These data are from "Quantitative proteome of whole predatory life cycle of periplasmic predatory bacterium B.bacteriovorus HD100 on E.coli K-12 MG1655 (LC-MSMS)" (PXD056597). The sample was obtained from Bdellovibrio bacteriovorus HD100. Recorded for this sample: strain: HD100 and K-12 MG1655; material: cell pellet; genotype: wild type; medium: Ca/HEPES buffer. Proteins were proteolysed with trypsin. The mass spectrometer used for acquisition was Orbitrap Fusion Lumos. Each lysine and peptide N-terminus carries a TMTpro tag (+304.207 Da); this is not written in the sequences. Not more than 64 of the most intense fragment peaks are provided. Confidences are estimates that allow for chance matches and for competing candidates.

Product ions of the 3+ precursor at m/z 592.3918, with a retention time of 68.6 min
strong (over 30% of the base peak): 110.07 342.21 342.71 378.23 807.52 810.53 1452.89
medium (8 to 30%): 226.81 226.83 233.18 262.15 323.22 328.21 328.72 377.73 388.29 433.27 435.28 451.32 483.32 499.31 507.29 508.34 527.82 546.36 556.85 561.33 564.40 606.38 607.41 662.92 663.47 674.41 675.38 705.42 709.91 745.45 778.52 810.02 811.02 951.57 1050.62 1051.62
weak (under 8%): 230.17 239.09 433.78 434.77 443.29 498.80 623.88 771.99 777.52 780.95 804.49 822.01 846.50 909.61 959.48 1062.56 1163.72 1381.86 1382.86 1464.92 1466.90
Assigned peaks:
ion	m/z
y4	810.53
y1	451.32
b4^2	556.85
y2	564.40
b5^2	606.38
b6^2	662.92
y3	663.47
b3^2	483.32
b2^2	433.78
y5	909.61
Matches:
1. EKVFVLK, 0.98
PTMs: only the fixed ones; Molecular formula: C66[13C]21H146N12[15N]6O19; Theoretical neutral mass: 1774.1538 Da; Precursor mass error: -0.1 ppm; Explained intensity: 16%; Backbone bonds with an ion: 5 of 6; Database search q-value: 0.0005; From protein: Bdellovibrio beta-sandwich domain-containing protein (Bd1859, Q6MLZ4); Neutral mass: 1774.154 Da; Stretches of unproven order: E1-K2